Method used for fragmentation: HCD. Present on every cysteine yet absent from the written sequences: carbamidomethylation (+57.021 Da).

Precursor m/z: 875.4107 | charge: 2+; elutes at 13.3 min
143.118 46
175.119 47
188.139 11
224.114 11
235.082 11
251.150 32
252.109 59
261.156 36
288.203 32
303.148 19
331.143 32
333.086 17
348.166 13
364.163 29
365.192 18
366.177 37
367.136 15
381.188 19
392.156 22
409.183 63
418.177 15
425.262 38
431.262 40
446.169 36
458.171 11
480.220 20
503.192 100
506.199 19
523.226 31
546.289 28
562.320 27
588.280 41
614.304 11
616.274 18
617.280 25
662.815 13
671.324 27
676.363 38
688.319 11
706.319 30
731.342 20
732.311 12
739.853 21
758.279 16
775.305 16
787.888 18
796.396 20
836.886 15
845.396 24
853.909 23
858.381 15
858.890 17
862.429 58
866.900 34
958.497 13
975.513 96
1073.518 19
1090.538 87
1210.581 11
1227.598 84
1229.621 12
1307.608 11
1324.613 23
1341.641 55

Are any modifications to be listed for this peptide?
Yes, list carbamylation on the N-terminus.

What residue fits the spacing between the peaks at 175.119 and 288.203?
A gap of 113.084 fits leucine or isoleucine (L/I), residue mass 113.084.

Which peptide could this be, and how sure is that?
(+43.01)-DLHNHDLGENHHLR 99%

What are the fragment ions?
175.119 [y1] | 288.203 [y2] | 425.262 [y3] | 562.320 [y4] | 676.363 [y5] | 862.429 [y7] | 975.513 [y8] | 1090.538 [y9] | 1227.598 [y10] | 614.304 [y10(2+)] | 1341.641 [y11] | 671.324 [y11(2+)] | 739.853 [y12(2+)] | 796.396 [y13(2+)] | 409.183 [b3] | 523.226 [b4] | 775.305 [b6] | 845.396 [y7-NH3] | 1073.518 [y9-NH3] | 1210.581 [y10-NH3] | 1324.613 [y11-NH3] | 662.815 [y11-NH3(2+)] | 731.342 [y12-NH3(2+)] | 787.888 [y13-NH3(2+)] | 506.199 [b4-NH3] | 758.279 [b6-NH3] | 381.188 [a3] | 866.900 [precursor-NH3(2+)] | 224.114 [internal HN-CO] | 251.150 [internal LH] | 252.109 [internal HN] | 365.192 [internal LHN] | 366.177 [internal HDL] | 367.136 [internal NHD] | 480.220 [internal NHDL]

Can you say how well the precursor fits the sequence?
The computed m/z is 875.4118; the error is therefore -1.3 ppm.

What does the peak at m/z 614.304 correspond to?
What appears at m/z 614.304 is y10(2+), namely the last 10 residues (HDLGENHHLR), charge 2+.